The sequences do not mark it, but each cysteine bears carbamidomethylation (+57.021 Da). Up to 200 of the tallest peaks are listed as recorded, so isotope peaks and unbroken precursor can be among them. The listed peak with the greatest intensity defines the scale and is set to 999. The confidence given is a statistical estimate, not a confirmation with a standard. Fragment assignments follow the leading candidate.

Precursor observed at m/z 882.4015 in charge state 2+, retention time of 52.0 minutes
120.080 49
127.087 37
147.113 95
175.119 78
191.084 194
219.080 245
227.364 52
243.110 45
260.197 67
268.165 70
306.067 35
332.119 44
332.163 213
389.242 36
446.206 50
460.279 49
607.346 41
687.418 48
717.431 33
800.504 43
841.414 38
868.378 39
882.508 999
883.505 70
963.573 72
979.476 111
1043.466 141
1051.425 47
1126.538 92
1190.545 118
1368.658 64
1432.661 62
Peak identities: 147.113 -> y1 +K; 260.197 -> y2 +I; 389.242 -> y3 +E; 460.279 -> y4 +A; 607.346 -> y5 +F; 841.414 -> y7 +M[+15.9949]S; 1043.466 -> y9 +SD; 1190.545 -> y10 +F; 1432.661 -> y12 +NQ; 219.080 -> b2 +M[+15.9949]A; 332.163 -> b3 +L; 446.206 -> b4 +N; 979.476 -> y9-CH4SO; 1126.538 -> y10-CH4SO; 268.165 -> b3-CH4SO; 191.084 -> a2; 243.110 -> internal NQ; 120.080 -> imm. F
First choice: M[+15.9949]ALNQFSDM[+15.9949]SFAEIK, probability 0.99
Modifications: oxidation on M1 and oxidation on M9 | Calculated monoisotopic mass: 1762.7906 Da | Precursor error: -1.2 ppm | Matched intensity: 51% | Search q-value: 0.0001 | Protein match: Pro-cathepsin H (CTSH, P09668) | Location: 77-91 | Observed mass: 1762.788 Da | Stretches of unproven order: M1-A2, S7-D8, M9-S10

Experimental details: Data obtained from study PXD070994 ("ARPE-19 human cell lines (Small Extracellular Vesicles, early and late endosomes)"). Sampled organism(s): Homo sapiens. The proteins had been digested by trypsin. Instrument = Q Exactive HF.